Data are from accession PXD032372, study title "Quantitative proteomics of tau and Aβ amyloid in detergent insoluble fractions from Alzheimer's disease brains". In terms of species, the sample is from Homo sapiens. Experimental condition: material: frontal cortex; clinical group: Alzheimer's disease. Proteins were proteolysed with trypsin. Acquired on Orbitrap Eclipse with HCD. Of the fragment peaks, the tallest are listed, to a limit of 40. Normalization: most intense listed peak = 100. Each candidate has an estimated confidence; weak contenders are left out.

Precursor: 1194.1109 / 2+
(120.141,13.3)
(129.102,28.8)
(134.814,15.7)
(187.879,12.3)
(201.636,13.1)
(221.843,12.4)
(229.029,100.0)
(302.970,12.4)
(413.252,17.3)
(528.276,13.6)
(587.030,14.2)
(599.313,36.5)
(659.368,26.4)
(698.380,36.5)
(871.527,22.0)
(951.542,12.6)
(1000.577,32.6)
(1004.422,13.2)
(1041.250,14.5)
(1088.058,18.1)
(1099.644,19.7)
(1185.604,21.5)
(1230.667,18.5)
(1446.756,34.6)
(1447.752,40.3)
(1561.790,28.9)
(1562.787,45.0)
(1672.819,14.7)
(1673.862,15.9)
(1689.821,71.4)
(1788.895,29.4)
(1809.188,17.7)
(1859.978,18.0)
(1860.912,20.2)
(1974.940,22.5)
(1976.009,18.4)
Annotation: [(659.37, "y5"), (871.53, "y7"), (1000.58, "y8"), (1099.64, "y9"), (1230.67, "y10"), (1446.76, "y12"), (1561.79, "y13"), (1689.82, "y14"), (1788.90, "y15"), (1859.98, "y16"), (1974.94, "y17"), (413.25, "b4"), (528.28, "b5"), (599.31, "b6"), (698.38, "b7"), (1672.82, "y14-NH3"), (1185.60, "precursor-NH3++"), (1447.75, "y12 isotope"), (1562.79, "y13 isotope")]
Leading candidate: VNKADAVQDSEMVELVELEIR, probability 0.99
Calculated monoisotopic mass: 2386.2050 Da
Bond coverage: 11 of 20
Source protein: Elongation factor Tu, mitochondrial (TUFM, P49411)
Protein positions: 183-203
Protein's organism: Homo sapiens
Precursor neutral mass: 2386.207 Da
Stretches of unproven order: V1-A4, S10-E11, L15-V16, E17-R21